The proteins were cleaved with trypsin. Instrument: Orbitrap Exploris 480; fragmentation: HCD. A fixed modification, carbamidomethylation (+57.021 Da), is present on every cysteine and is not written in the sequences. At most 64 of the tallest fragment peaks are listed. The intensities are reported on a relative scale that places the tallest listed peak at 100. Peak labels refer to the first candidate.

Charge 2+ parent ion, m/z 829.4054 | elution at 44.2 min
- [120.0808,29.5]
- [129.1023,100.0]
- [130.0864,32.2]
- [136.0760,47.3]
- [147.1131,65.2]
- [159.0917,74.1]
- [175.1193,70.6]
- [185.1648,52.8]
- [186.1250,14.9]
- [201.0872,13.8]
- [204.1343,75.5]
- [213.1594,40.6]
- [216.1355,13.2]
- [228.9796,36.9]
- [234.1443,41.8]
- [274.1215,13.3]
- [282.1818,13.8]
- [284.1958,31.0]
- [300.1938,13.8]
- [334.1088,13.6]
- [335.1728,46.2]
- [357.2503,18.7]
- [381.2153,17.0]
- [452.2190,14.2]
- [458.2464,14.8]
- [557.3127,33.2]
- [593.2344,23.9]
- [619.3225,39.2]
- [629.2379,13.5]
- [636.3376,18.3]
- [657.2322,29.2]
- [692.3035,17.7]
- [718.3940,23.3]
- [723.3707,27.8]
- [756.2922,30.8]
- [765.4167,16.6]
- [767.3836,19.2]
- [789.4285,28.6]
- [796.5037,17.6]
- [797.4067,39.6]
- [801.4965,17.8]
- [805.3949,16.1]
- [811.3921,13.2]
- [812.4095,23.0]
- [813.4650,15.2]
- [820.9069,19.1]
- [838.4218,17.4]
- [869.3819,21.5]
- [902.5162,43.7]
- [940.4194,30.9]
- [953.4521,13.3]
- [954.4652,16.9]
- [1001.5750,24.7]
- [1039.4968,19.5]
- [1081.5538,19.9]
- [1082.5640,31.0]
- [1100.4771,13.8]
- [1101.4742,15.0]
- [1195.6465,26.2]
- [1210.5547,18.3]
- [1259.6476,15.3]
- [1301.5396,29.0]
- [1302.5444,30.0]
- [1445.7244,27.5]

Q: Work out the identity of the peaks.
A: 147.1131 y1 | 204.1343 y2 | 335.1728 y3 | 619.3225 y6 | 718.3940 y7 | 789.4285 y8 | 902.5162 y9 | 1001.5750 y10 | 1195.6465 y12 | 334.1088 b3 | 657.2322 b6 | 756.2922 b7 | 869.3819 b8 | 940.4194 b9 | 1039.4968 b10 | 1210.5547 b12 | 129.1023 y1-H2O | 130.0864 y1-NH3 | 186.1250 y2-H2O | 593.2344 b6-CH4SO | 692.3035 b7-CH4SO | 629.2379 a6 | 797.4067 precursor-CH4SO^2 | 820.9069 precursor-NH3^2 | 284.1958 internal-VIA

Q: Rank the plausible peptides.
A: DAM[+15.9949]EGHVIAVGNLMGK
Conf.: 0.99

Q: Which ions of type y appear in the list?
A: y1, y2, y3, y6, y7, y8, y9, y10 and y12.

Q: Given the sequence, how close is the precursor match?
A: Calculated m/z 829.4055 implies an error of -0.1 ppm.